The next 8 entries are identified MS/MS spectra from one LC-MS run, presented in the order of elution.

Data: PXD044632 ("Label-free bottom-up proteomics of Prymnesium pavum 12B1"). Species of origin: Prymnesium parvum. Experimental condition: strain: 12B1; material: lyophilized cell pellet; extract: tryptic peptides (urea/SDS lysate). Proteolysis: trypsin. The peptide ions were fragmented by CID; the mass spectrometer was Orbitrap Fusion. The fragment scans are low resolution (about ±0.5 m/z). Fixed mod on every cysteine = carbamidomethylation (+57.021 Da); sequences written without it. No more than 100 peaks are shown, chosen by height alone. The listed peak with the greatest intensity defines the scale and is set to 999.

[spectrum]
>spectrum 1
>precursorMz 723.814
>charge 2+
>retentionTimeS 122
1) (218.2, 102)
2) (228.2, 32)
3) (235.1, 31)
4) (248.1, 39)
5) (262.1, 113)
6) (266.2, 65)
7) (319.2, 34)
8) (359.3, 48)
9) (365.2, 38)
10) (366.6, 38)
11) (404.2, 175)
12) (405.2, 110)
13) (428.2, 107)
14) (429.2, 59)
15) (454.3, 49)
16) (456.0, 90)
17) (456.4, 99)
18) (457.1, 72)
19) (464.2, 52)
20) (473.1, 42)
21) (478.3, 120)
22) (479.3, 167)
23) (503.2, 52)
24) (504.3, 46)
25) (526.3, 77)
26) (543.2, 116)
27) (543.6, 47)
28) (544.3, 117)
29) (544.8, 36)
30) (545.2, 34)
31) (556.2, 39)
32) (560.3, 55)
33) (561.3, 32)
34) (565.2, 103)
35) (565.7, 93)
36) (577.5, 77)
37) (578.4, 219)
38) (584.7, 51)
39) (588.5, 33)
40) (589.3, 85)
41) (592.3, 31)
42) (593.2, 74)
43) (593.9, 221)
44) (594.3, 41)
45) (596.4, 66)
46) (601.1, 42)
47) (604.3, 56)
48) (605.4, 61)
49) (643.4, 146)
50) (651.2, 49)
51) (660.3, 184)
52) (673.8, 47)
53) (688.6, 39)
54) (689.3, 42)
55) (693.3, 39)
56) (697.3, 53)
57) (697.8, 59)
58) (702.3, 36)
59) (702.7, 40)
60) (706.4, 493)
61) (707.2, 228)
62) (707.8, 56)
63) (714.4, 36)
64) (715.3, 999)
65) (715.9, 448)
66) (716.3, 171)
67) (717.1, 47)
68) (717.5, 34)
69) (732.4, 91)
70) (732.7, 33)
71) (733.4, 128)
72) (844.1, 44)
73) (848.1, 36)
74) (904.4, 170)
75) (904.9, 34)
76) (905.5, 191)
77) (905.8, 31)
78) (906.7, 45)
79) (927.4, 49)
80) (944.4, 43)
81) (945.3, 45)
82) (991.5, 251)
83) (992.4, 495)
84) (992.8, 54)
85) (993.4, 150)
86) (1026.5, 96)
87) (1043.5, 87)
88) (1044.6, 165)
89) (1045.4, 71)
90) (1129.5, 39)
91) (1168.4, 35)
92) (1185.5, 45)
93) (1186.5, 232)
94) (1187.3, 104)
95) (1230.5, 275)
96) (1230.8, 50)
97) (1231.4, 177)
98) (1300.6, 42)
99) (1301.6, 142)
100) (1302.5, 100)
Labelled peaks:
y2+ +AK	218.2
y4+ +GE	404.2
y5+ +V	503.2
y6+ +T	604.3
y7+ +Q	732.4
y9+ +GD	904.4
y10+ +S	991.5
y12+ +GH	1185.5
b2+ +TC	262.1
b3+ +G	319.2
b4+ +H	456.0
b5+ +S	543.2
b9+	944.4
b10+ +V	1043.5
b13+ +GEA	1300.6
y7-H2O+	714.4
b7-H2O+	697.3
b9-NH3+	927.4
a4+	428.2
Proposed peptide: TCGHSGDQTVGEAK
How sure: confident

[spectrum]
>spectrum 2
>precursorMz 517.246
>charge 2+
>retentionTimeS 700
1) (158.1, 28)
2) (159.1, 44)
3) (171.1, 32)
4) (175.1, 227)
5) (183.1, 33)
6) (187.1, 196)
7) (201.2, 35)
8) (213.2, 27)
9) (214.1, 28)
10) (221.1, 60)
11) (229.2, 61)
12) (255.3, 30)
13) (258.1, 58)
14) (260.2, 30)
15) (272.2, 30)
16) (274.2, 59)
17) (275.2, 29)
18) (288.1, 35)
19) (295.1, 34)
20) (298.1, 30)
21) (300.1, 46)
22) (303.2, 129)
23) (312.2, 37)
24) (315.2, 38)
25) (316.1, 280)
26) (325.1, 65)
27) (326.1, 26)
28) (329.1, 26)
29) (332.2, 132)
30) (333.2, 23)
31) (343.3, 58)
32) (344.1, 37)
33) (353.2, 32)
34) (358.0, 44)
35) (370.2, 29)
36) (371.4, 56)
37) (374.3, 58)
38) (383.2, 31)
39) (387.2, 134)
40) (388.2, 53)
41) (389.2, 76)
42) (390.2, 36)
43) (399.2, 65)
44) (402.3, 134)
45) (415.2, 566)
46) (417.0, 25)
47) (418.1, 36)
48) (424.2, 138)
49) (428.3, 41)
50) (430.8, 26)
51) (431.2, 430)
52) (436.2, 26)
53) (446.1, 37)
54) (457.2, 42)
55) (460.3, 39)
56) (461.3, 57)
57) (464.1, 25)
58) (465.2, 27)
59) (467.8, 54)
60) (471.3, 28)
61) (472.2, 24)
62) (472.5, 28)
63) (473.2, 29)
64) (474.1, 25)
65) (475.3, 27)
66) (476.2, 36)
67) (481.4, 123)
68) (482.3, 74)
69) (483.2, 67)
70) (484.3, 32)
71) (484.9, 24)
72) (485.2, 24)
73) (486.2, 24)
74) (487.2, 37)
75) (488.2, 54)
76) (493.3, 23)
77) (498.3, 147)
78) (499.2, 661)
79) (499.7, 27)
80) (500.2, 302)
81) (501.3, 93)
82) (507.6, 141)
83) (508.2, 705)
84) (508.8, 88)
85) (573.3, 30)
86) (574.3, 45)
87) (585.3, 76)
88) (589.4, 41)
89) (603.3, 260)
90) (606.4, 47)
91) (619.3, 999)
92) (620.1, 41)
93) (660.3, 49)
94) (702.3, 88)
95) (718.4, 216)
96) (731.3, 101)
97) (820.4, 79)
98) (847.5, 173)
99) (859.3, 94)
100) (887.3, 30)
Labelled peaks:
y1+ +R	175.1
y2+ +Q	303.2
y3+ +A	374.3
y4+ +G	431.2
y6+ +TS	619.3
y7+ +V	718.4
y8+ +E	847.5
y8++	424.2
b2+ +GE	187.1
b3+ +E	316.1
b4+ +V	415.2
b6+ +TS	603.3
b7+ +G	660.3
b8+ +A	731.3
b9+ +Q	859.3
y1-NH3+	158.1
b3-H2O+	298.1
b5-H2O+	498.3
b6-H2O+	585.3
a2+	159.1
a3+	288.1
a4+	387.2
p-H2O++	508.2
Proposed peptide: GEEVTSGAQR
How sure: confident

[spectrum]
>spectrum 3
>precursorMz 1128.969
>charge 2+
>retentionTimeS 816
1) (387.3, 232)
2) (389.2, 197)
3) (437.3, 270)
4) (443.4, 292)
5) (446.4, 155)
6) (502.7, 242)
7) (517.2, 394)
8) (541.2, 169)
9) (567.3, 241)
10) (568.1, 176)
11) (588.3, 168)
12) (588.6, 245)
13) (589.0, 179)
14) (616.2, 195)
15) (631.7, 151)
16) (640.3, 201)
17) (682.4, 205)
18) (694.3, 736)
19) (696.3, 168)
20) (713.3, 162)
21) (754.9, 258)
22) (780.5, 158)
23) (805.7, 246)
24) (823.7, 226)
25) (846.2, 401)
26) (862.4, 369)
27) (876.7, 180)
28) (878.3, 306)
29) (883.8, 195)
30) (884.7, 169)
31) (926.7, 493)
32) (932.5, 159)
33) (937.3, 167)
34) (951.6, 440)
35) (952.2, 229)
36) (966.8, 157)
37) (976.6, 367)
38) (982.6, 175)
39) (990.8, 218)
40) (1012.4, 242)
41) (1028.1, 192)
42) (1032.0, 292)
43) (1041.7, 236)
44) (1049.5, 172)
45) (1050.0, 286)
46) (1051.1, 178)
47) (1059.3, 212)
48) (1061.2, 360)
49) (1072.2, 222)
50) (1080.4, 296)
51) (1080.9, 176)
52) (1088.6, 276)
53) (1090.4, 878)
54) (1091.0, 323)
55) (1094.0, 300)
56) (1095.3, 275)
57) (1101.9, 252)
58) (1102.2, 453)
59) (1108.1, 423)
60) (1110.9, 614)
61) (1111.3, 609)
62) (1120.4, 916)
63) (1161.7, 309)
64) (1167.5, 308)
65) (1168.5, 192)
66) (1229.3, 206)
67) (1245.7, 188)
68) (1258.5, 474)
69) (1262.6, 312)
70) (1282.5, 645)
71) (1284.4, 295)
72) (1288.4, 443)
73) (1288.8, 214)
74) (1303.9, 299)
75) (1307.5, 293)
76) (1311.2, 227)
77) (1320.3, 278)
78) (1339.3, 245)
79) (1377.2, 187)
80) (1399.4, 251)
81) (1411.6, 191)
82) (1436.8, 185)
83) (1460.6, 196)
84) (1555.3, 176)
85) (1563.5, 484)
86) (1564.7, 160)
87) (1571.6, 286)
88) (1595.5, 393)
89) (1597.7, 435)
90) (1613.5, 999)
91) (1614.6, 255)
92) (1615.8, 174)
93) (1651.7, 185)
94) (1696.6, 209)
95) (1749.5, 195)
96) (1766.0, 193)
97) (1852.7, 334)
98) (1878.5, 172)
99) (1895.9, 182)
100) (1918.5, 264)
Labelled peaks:
y6+	694.3
y8+ +EK	951.6
y9+ +E	1080.4
y10+ +S	1167.5
y11+ +D	1282.5
y12+ +E	1411.6
y14+ +SD	1613.5
y18++	1050.0
b4+	387.3
b8+	846.2
b10+ +ED	1090.4
b14+	1563.5
b7-H2O+	713.3
b10-H2O+	1072.2
b12-H2O+	1288.4
a6+	616.2
y10+ iso1	1168.5
b14+ iso1	1564.7
y14+ iso1	1614.6
Proposed peptide: SAEVEKSDEDSEEKSDEESK
How sure: confident

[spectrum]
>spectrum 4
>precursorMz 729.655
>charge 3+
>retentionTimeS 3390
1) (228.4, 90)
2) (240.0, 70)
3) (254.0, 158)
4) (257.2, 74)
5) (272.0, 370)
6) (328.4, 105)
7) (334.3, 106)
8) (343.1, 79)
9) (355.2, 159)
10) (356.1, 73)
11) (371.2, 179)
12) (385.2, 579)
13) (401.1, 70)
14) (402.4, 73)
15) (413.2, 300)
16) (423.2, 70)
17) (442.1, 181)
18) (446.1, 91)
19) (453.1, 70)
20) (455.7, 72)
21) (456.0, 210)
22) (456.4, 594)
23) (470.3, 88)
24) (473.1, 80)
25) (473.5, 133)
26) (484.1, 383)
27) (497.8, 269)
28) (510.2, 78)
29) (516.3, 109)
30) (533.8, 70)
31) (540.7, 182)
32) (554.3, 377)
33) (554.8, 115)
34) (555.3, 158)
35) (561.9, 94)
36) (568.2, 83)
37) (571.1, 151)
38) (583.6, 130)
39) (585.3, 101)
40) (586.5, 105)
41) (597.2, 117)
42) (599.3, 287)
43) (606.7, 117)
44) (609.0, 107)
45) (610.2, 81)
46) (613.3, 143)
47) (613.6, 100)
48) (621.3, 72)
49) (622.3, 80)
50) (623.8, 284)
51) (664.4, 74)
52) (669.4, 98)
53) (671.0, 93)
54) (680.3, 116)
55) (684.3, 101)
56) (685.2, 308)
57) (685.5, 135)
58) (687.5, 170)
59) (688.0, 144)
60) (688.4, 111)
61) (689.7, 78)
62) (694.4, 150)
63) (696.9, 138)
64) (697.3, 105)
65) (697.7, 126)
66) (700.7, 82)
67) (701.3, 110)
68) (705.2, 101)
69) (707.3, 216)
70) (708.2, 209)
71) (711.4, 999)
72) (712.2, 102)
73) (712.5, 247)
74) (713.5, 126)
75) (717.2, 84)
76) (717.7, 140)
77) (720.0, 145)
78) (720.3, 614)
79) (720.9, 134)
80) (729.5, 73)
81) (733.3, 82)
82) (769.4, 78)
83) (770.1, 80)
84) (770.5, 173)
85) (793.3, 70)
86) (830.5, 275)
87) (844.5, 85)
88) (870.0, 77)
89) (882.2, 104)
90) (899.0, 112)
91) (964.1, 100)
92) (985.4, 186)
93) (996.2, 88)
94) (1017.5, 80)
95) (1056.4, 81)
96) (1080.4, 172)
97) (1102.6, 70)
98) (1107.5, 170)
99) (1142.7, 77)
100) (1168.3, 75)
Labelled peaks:
y8+	882.2
y10+ +PT	1080.4
y10++	540.7
b4+	470.3
b9++	497.8
b10+ +I	1107.5
b10++	554.3
b18++	985.4
y6-NH3+	707.3
b4-NH3+	453.1
b6-H2O+	680.3
a3+	371.2
b13-H2O++ or y13-H2O++	688.0
y13++ or b13++	696.9
Proposed peptide: NM(+15.99)HALDPQAIPTSAACDCAK
How sure: fairly confident

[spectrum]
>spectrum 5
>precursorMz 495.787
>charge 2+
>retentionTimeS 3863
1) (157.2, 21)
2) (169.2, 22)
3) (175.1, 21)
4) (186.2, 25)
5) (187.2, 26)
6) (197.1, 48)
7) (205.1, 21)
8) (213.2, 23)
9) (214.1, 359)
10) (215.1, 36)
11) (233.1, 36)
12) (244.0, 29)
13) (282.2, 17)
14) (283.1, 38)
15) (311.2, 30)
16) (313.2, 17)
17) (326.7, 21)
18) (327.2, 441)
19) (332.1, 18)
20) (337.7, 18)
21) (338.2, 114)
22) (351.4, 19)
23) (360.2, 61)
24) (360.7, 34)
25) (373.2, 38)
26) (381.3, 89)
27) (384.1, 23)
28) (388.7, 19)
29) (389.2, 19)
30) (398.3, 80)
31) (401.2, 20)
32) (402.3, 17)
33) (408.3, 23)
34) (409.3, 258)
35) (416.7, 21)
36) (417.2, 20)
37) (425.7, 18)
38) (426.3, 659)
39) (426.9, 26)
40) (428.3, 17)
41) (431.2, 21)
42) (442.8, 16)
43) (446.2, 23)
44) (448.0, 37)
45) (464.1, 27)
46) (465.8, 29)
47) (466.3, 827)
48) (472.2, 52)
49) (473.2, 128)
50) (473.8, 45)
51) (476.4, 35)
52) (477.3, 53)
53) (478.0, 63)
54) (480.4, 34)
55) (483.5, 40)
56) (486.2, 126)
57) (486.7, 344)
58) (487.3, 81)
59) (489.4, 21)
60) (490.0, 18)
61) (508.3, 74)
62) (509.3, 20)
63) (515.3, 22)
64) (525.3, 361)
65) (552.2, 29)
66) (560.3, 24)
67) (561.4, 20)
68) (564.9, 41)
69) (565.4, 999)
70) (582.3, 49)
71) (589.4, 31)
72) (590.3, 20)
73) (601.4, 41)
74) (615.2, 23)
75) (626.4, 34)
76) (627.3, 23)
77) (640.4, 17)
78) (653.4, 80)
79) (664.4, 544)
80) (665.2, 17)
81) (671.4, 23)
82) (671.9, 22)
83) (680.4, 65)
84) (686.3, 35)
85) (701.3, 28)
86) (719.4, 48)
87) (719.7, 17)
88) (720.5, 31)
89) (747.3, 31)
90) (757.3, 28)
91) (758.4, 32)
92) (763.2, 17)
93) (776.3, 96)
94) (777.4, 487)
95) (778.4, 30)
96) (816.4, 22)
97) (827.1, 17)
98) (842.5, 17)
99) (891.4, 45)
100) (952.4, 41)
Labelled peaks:
y1+ +R	175.1
y2+ +Y	338.2
y3+ +A	409.3
y4+ +G	466.3
y5+ +V	565.4
y6+ +V	664.4
y7+ +L	777.4
y8+ +N	891.4
b2+ +VN	214.1
b3+ +L	327.2
b4+ +V	426.3
b5+ +V	525.3
b6+ +G	582.3
b7+ +A	653.4
b8+ +Y	816.4
b2-NH3+	197.1
b4-H2O+	408.3
b5-NH3+	508.3
a2+	186.2
a4+	398.3
p-H2O++	486.7
b5-NH3+ iso1	509.3
y6+ iso1	665.2
y7+ iso1	778.4
Proposed peptide: VNLVVGAYR
How sure: confident

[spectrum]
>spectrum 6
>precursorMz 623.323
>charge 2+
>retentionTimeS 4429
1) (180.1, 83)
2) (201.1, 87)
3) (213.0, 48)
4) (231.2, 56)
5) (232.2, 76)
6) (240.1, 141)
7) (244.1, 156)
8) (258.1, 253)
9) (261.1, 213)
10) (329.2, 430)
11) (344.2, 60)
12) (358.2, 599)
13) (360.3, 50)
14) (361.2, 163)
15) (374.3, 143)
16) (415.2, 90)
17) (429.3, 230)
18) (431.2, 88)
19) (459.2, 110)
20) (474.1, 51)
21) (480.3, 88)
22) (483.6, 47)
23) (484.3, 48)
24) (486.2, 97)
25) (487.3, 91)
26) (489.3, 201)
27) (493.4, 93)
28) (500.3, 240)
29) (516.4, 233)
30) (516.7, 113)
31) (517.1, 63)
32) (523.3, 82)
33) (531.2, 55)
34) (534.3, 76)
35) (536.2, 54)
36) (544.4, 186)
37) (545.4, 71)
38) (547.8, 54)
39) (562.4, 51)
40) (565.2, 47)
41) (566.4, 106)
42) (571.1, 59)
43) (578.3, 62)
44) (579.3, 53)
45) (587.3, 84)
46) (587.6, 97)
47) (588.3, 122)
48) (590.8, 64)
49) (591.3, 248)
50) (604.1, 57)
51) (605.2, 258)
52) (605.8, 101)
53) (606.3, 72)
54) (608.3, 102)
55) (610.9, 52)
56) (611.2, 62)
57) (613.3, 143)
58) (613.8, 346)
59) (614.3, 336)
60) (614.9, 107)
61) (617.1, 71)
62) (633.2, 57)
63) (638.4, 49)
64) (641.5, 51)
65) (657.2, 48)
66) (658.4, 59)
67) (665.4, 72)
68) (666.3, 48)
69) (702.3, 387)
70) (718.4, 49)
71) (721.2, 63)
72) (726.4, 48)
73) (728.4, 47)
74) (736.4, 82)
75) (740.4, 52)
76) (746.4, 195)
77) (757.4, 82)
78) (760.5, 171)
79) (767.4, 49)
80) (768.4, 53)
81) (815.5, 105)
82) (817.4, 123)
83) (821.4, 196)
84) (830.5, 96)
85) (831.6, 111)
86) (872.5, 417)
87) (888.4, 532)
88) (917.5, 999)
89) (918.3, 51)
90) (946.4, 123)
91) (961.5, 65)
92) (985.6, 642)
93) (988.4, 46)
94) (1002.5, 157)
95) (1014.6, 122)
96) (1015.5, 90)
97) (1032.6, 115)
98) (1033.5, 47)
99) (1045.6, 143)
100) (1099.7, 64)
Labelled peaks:
y2+ +PK	244.1
y3+ +N	358.2
y4+ +A	429.3
y5+ +A	500.3
y6+ +L	613.3
y7+ +F	760.5
y8+ +A	831.6
y9+ +D	946.4
y10+ +V	1045.6
y10++	523.3
b2+ +AE	201.1
b4+ +VD	415.2
b5+ +A	486.2
b6+ +F	633.2
b7+ +L	746.4
b8+ +A	817.4
b9+ +A	888.4
b10+ +N	1002.5
b11+ +P	1099.7
b7-H2O+	728.4
a7+	718.4
p-H2O++	614.3
Proposed peptide: AEVDAFLAANPK
How sure: confident

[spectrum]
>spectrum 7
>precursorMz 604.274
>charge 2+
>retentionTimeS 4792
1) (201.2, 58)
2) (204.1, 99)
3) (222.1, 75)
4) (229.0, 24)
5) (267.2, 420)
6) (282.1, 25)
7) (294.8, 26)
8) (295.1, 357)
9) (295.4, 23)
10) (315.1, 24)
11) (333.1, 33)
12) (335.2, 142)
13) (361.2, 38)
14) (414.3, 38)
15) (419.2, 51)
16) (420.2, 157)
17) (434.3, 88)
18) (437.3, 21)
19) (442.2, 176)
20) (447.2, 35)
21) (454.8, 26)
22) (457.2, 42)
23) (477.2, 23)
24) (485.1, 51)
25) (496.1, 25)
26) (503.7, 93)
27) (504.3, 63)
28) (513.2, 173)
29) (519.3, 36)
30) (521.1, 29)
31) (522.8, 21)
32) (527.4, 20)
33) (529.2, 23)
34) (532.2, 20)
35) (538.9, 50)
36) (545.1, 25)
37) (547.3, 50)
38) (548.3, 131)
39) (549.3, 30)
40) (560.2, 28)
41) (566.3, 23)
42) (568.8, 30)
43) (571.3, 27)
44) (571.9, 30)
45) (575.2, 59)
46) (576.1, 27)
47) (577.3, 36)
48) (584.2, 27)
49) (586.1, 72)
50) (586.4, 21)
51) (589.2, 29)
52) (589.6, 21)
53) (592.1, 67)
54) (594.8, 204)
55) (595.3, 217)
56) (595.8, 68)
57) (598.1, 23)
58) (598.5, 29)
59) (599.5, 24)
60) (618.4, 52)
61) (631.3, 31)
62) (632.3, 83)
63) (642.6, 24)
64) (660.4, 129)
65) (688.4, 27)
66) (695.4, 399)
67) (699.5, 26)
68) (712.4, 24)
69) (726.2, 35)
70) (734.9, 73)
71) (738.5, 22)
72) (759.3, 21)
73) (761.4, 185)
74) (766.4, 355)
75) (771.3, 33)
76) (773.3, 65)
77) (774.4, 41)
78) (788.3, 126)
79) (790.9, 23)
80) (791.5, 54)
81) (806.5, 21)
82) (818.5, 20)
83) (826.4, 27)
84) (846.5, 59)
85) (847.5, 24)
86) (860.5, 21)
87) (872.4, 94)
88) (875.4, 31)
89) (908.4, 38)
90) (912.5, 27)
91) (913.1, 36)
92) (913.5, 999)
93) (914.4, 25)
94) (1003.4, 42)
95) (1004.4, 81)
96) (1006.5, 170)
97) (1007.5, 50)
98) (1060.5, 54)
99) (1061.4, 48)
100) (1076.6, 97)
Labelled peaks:
y2+ +GK	204.1
y3+ +E	333.1
y4+ +S	420.2
y5+ +Q	548.3
y6+ +F	695.4
y7+ +A	766.4
y8+ +F	913.5
y9+ +Y	1076.6
b2+ +MY	295.1
b3+ +F	442.2
b4+ +A	513.2
b5+ +F	660.4
b6+ +Q	788.3
b7+ +S	875.4
b8+ +E	1004.4
y3-H2O+	315.1
b6-NH3+	771.3
a2+	267.2
a5+	632.3
p-H2O++	595.3
y5+ iso1	549.3
y8+ iso1	914.4
Proposed peptide: MYFAFQSEGK
How sure: confident

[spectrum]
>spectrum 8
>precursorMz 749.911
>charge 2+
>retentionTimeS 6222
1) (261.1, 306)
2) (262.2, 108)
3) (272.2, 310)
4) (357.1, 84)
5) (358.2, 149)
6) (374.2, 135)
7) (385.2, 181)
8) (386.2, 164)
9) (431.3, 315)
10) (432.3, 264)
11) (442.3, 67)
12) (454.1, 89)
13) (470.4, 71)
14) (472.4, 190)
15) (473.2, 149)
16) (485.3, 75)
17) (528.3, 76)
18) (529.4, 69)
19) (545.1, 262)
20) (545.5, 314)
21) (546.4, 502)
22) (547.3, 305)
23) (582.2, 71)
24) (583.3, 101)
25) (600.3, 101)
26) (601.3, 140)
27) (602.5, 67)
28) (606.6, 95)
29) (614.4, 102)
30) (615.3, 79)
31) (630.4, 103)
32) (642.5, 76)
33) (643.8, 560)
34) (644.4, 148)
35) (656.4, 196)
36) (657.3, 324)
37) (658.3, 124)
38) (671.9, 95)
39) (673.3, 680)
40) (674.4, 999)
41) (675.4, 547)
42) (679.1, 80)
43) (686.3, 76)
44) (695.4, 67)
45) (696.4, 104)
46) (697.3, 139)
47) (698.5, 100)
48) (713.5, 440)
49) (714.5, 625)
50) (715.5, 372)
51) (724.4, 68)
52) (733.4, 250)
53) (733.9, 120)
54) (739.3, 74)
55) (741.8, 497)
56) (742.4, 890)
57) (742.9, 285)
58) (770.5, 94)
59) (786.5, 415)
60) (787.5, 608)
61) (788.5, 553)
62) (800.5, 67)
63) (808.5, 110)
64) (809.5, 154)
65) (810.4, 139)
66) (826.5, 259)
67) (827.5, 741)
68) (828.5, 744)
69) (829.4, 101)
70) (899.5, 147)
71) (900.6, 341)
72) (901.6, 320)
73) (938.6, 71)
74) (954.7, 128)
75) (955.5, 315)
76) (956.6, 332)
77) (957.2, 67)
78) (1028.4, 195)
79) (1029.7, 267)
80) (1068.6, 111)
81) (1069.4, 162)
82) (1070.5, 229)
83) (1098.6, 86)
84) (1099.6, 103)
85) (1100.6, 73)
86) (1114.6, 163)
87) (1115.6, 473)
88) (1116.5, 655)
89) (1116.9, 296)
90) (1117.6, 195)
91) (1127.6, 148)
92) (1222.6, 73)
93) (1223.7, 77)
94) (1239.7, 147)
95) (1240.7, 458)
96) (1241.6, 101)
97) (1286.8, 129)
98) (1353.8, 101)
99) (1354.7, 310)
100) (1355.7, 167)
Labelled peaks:
y2+ +NK	261.1
y3+ +L	374.2
y4+ +G	431.3
y5+ +N	545.5
y6+ +Q	673.3
y7+ +I	786.5
y8+ +L	899.5
y10+ +SQ	1114.6
y11++ +L	614.4
b3+ +DVG	272.2
b4+ +L	385.2
b5+ +S	472.4
b6+ +Q	600.3
b7+ +L	713.5
b8+ +I	826.5
b9+ +Q	954.7
b10+ +N	1068.6
y5-NH3+	528.3
y6-NH3+	656.4
b6-H2O+	582.2
b6-NH3+	583.3
b7-H2O+	695.4
b7-NH3+	696.4
b8-H2O+	808.5
b8-NH3+	809.5
a4+ or y3-NH3+	357.1
p-NH3++	741.8
Proposed peptide: DVGLSQLIQNGLNK
How sure: confident